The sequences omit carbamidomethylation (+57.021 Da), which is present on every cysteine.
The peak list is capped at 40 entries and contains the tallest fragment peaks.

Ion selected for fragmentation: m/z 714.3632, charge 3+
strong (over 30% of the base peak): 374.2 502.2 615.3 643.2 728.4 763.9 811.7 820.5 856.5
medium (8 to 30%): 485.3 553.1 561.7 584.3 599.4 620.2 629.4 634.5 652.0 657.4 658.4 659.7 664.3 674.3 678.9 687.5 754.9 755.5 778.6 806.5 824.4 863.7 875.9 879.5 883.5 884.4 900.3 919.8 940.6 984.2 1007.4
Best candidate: GQIHLDSQQDYQLLQAQR
Reliability: confident
Monoisotopic mass: 2140.0661 Da | Protein match: Dopamine beta-hydroxylase (Dbh, Q64237) | Residues: 125-142 | Neutral mass: 2140.068 Da
Peaks accounted for:
y3	374.2
y4	502.2
y5	615.3
y6	728.4
y7	856.5
b6	664.3
b8	879.5
b9	1007.4
b10 2+	561.7
b11 2+	643.2
b13 2+	763.9
b14 2+	820.5
b15 2+	884.4
b17 2+	984.2
y4-NH3	485.3
b11-H2O 2+	634.5
b13-H2O 2+	754.9

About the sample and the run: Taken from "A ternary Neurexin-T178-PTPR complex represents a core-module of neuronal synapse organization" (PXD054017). Organisms in this study: Mus musculus and Rattus norvegicus. Recorded for this sample: material: brain membrane fraction; treatment: affinity purification with anti-NRX1A; method: Orbitrap Elite, CID top10. Cleavage enzyme: trypsin. Fragment m/z values are accurate only to about 0.5.